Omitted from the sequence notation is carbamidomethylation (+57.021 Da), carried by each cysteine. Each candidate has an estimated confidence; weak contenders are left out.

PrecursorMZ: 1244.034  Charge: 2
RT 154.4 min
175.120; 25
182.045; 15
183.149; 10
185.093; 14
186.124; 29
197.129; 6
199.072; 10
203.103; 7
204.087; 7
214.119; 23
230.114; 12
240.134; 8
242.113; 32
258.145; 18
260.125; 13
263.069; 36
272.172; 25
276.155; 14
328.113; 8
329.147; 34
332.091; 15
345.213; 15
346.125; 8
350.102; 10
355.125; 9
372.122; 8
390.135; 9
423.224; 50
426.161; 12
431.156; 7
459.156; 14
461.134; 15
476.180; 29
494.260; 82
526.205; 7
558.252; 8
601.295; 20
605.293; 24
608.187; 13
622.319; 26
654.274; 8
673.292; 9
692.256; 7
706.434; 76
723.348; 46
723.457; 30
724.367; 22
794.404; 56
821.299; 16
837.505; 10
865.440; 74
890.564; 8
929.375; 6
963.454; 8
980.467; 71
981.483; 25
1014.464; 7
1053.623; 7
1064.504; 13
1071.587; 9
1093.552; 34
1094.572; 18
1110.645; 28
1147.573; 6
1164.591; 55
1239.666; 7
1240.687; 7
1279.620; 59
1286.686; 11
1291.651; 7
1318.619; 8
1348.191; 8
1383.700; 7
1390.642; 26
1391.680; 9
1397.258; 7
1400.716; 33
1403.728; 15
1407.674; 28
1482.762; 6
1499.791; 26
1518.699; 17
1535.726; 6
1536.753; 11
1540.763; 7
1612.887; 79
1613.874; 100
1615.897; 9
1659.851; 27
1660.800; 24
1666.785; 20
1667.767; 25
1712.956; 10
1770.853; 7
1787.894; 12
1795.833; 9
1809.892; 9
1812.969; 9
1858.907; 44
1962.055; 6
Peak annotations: a2 = 186.12; b2 = 214.12; int. TQ = 230.11; y2-H2O = 258.15; int. DM(ox) = 263.07; y2 = 276.16; int. SEE-H2O = 328.11; b3 = 329.15; int. DM(ox)S-H2O = 332.09; int. SEE = 346.13; int. DM(ox)S = 350.10; int. EEM-H2O = 372.12; int. EEM = 390.14; y3 = 423.22; b4-NH3 = 459.16; b4 = 476.18; y4 = 494.26; y5-NH3 = 605.29; y5 = 622.32; b6 = 692.26; y7 = 794.40; b7 = 821.30; y8 = 865.44; y9 = 980.47; y10 = 1093.55; y11-NH3 = 1147.57; y11 = 1164.59; y12 = 1279.62; y13-NH3 = 1390.64; y13 = 1407.67; y14-NH3 = 1518.70; y14 = 1535.73; y15 = 1666.79
Top candidate: NVDM(ox)SEEMQQDAIDAATQAFEK
Confidence in the match: 0.99
Intensity explained: 45%
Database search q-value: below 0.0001
Protein match: Dynein light chain (A0A5K4F7F9)
Location: 12-33
Species: Schistosoma mansoni
Neutral mass: 2486.053 Da

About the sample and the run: The sample analysed here came from Schistosoma mansoni. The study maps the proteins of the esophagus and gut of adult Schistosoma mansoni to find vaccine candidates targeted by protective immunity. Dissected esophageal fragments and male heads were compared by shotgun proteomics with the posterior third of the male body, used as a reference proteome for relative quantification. Conditions of this sample: material: male posterior third (back end); time: adult, 45 days after mouse infection; sex: male. The proteins underwent trypsin digestion.